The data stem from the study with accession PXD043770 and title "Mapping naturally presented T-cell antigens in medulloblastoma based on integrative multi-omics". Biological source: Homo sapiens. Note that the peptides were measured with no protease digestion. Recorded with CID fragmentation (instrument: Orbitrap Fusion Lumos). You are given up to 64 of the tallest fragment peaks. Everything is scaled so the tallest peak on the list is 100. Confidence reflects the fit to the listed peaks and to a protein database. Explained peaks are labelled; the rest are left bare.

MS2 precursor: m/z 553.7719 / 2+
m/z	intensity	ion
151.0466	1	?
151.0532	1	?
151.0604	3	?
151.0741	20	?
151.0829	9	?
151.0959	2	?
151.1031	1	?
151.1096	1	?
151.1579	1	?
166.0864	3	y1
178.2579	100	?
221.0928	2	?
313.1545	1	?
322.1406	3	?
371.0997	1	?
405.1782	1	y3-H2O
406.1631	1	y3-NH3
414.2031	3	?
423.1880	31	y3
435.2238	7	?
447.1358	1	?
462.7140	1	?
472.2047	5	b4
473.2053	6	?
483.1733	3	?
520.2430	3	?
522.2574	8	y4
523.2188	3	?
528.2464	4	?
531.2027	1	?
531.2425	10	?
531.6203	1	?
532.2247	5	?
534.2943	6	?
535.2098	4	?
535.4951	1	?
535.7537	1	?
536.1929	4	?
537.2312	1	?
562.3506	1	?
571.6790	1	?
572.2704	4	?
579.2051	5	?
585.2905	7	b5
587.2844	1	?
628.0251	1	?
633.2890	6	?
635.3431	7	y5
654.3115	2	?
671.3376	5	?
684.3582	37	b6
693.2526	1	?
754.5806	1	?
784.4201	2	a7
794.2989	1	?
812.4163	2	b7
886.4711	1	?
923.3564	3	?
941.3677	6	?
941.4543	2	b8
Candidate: DENILVQEF, 99%
Modified residues: none
Elemental formula: C49H75N11O18
Monoisotopic mass: 1105.5292 Da
Intensity explained: 30%
Cleavages seen: 5 of 8
Taxon: Homo sapiens
Residues whose order the peaks leave open: D1-I4